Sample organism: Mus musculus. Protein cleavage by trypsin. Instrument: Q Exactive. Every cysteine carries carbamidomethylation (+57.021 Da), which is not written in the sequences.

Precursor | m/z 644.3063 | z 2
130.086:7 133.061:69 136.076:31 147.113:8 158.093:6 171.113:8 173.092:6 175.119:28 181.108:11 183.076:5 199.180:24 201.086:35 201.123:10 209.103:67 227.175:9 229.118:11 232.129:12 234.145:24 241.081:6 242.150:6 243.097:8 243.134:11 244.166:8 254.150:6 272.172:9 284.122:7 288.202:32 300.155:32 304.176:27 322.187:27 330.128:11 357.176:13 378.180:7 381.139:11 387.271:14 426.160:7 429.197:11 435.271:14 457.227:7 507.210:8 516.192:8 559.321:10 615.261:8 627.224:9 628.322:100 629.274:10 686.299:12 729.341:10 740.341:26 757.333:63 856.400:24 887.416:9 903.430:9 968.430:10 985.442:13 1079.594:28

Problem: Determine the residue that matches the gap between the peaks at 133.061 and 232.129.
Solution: Measured gap 99.068 versus residue mass 99.068: a match to valine (V).

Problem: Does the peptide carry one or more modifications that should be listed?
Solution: None to report.

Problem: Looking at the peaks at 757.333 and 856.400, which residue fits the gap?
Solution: The gap amounts to 99.067; the matching residue is valine (V) at residue mass 99.068.

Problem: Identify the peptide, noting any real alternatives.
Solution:
1) LQDAEEAVEAVN (very strong)

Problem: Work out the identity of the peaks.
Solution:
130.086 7 ?
133.061 69 y1
136.076 31 ?
147.113 8 ?
158.093 6 ?
171.113 8 ?
173.092 6 ?
175.119 28 ?
181.108 11 ?
183.076 5 ?
199.180 24 ?
201.086 35 ?
201.123 10 ?
209.103 67 ?
227.175 9 ?
229.118 11 ?
232.129 12 y2
234.145 24 ?
241.081 6 ?
242.150 6 b2
243.097 8 ?
243.134 11 ?
244.166 8 ?
254.150 6 ?
272.172 9 ?
284.122 7 ?
288.202 32 ?
300.155 32 internal EAV
304.176 27 ?
322.187 27 ?
330.128 11 internal AEE
357.176 13 b3
378.180 7 ?
381.139 11 ?
387.271 14 ?
426.160 7 ?
429.197 11 internal EEAV
435.271 14 ?
457.227 7 ?
507.210 8 ?
516.192 8 ?
559.321 10 ?
615.261 8 ?
627.224 9 ?
628.322 100 ?
629.274 10 ?
686.299 12 b6
729.341 10 a7
740.341 26 ?
757.333 63 b7
856.400 24 b8
887.416 9 ?
903.430 9 ?
968.430 10 ?
985.442 13 b9
1079.594 28 ?

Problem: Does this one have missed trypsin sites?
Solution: Missed sites: 0.